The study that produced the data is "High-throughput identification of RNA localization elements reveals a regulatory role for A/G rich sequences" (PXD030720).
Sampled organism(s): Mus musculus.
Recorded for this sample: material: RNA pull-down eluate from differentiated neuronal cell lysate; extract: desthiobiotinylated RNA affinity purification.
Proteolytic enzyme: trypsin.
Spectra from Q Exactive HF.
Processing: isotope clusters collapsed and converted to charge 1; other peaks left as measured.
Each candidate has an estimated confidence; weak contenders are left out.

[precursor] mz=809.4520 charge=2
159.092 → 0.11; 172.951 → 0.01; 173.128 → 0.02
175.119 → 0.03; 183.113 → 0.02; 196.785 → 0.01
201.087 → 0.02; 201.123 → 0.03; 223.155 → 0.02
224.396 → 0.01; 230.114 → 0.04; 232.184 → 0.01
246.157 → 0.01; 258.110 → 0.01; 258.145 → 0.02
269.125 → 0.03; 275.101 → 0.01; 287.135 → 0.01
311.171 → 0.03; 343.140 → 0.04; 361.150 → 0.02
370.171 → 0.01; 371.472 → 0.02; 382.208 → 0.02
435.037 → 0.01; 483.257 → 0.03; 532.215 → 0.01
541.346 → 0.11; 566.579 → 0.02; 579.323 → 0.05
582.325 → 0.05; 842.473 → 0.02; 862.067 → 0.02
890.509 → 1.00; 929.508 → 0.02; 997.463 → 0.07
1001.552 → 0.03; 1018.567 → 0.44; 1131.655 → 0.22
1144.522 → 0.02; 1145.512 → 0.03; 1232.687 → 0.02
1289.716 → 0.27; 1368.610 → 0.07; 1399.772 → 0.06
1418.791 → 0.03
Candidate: VTQGTLQPTLYQIR [0.99]
Modified residues: none | Precursor error: +0.5 ppm | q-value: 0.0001 | Protein match: Protein flightless-1 homolog (Flii, Q9JJ28) | Protein positions: 1049-1062 | Taxon: Mus musculus | Neutral mass: 1616.889 Da
Peak assignments: 175.119 [y1], 579.323 [y4], 890.509 [y7], 1018.567 [y8], 1131.655 [y9], 1232.687 [y10], 1289.716 [y11], 201.123 [b2], 1001.552 [y8-17], 1399.772 [y12-18], 183.113 [b2-18], 311.171 [b3-18], 582.325 [b6-18], 173.128 [a2], 230.114 [internal TQ], 269.125 [internal TQG-18], 287.135 [internal TQG]